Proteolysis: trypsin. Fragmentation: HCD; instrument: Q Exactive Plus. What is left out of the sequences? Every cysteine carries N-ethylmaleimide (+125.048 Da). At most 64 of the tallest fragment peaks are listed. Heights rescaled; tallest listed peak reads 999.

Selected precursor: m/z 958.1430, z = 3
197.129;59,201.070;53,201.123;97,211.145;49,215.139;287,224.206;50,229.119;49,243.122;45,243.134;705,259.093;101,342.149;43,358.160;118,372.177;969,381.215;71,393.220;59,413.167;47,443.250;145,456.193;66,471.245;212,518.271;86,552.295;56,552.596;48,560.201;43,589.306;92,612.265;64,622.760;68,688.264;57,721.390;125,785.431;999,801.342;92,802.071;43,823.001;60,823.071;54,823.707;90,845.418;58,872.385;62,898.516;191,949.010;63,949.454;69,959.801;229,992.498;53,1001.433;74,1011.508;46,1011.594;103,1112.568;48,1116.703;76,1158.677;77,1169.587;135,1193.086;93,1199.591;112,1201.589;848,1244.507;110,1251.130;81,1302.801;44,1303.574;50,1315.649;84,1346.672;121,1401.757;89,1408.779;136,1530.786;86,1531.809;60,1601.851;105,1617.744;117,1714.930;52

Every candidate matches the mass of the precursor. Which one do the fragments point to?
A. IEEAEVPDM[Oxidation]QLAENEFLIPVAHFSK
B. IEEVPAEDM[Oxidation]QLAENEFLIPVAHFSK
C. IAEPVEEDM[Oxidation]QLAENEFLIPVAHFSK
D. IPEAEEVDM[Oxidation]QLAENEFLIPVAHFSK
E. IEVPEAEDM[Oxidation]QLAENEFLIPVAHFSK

Select B (IEEVPAEDM[Oxidation]QLAENEFLIPVAHFSK). b and y ion matches: 16 for A, 18 for B, 12 for C, 13 for D and 14 for E.

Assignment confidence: 99%
Explained peaks:
ion	m/z
y(3)	381.215
y(4)	518.271
y(5)	589.306
y(7)	785.431
y(7) 2+	393.220
y(8)	898.516
y(9)	1011.594
y(10)	1158.677
y(12)	1401.757
y(13)	1530.786
y(14)	1601.851
y(15)	1714.930
y(21) 2+	1201.589
y(22) 2+	1251.130
y(23) 2+	1315.649
b(2)	243.134
b(3)	372.177
b(4)	471.245
y(21)-CH4SO 2+	1169.587
y(21)-NH3 2+	1193.086
a(2)	215.139
a(4)	443.250
internal-VP	197.129
internal-EV-CO	201.123
internal-IP	211.145
internal-EV	229.119
internal-EE	259.093
internal-EEV	358.160
internal-PAED	413.167
internal-PVAHF	552.295
internal-PAEDM[Oxidation]	560.201
internal-PAEDM[Oxidation]Q	688.264